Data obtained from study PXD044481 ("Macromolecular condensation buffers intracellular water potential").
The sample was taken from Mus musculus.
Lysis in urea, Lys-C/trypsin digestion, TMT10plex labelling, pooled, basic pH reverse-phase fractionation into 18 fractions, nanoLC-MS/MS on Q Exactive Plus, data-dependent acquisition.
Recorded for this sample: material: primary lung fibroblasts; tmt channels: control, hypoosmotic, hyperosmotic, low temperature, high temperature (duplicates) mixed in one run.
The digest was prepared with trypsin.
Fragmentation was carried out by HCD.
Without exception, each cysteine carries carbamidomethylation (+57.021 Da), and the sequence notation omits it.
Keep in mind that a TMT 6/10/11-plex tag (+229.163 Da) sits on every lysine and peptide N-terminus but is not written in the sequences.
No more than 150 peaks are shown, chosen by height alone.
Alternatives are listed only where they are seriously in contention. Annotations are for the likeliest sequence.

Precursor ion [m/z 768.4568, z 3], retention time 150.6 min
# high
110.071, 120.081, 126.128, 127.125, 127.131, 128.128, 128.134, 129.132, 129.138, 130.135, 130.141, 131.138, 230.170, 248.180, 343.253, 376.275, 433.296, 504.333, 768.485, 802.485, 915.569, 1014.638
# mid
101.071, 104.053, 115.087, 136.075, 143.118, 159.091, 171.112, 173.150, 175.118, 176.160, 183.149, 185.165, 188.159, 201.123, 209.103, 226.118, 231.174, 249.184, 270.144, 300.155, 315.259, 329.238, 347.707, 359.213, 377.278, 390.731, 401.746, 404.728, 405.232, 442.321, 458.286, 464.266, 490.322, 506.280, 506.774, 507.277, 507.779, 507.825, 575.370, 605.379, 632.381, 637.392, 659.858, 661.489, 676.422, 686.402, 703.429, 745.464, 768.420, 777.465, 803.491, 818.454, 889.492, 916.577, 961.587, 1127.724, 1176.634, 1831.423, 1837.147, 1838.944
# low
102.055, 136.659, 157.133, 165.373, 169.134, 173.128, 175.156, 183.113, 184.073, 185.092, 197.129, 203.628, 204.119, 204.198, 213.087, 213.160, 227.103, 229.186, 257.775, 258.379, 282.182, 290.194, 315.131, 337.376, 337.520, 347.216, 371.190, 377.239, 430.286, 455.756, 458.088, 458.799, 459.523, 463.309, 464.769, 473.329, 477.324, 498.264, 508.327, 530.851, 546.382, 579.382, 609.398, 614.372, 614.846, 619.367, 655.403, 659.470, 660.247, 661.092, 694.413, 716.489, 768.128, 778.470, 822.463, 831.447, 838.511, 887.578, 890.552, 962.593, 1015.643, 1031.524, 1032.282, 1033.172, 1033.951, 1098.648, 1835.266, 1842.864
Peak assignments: 376.275 [y_1], 433.296 [y_2], 504.333 [y_3], 575.370 [y_4], 703.429 [y_5], 818.454 [y_6], 889.492 [y_7], 1176.634 [y_10], 430.286 [b_2], 632.381 [b_4], 745.464 [b_5], 802.485 [b_6], 915.569 [b_7], 1014.638 [b_8], 1127.724 [b_9], 686.402 [y_5-NH3], 614.372 [b_4-H2O], 887.578 [a_7], 300.155 [LAD internal], 315.131 [ADQ internal], 101.071 [immonium Q], 230.170 [intact tag], 126.128 [reporter ion], 127.125 [reporter ion], 127.131 [reporter ion], 128.128 [reporter ion], 128.134 [reporter ion], 129.132 [reporter ion], 129.138 [reporter ion], 130.135 [reporter ion], 130.141 [reporter ion], 131.138 [reporter ion], 231.174 [intact tag isotope], 377.278 [y_1 isotope], 803.491 [b_6 isotope], 916.577 [b_7 isotope], 1015.643 [b_8 isotope]
Putative peptide: SLTTLGLVISSLADQAAGK
Confidence: very strong, 98%
Formula: C96[13C]8H181N23[15N]2O32 | Precursor mass error: -1.2 ppm | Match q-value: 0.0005 | Source protein: Kinesin-like protein KIF13A (Kif13a, Q9EQW7) | Measured neutral mass: 2302.349 Da | Residues the ladder does not order: S1-L2, S10-L12